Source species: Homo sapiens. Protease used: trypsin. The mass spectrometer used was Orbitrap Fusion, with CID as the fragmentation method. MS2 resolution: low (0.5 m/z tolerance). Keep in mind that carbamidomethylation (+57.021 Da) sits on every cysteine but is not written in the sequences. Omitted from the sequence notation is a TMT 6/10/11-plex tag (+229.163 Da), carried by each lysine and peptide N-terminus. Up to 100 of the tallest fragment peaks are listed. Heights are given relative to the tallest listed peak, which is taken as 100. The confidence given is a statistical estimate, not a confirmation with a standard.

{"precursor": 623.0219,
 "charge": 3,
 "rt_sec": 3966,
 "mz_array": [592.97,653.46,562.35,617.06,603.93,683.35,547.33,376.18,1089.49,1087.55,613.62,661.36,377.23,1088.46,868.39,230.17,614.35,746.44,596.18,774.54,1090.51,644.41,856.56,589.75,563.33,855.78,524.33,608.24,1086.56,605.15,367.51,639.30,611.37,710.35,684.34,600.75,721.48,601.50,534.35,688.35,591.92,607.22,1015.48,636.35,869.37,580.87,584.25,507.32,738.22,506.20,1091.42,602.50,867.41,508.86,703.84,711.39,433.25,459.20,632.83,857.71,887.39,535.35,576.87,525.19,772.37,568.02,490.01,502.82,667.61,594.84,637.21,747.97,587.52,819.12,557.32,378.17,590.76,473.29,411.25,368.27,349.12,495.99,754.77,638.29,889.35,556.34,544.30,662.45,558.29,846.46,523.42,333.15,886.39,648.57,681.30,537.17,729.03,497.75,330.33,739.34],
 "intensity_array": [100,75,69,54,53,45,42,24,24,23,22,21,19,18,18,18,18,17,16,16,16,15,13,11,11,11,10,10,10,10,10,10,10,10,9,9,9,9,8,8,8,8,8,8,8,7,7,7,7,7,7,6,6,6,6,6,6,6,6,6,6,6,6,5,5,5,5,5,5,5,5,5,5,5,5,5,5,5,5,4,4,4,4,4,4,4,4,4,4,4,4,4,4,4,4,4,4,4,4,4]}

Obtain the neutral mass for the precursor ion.
It is 1866.044 Da, since (m/z − 1.00728) × 3 gives that value.

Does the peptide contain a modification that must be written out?
The answer is no.

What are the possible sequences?
GATHSPPTDLVWK [99%]

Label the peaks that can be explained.
376.18 = y1; 562.35 = y2; 661.36 = y3; 774.54 = y4; 1087.55 = y7; 592.97 = y8^2; 636.35 = y9^2; 459.20 = b3; 596.18 = b4; 683.35 = b5; 547.33 = b9^2; 603.93 = b10^2; 653.46 = b11^2; 644.41 = b11-H2O^2 or y3-NH3; 746.44 = b12^2 or y11-H2O^2; 617.06 = prec-H2O^3; 563.33 = y2 13C; 662.45 = y3 13C; 684.34 = b5 13C; 1088.46 = y7 13C

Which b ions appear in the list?
b3, b4, b5, b9, b10 and b11.

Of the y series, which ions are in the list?
y1, y2, y3, y4, y7, y8 and y9.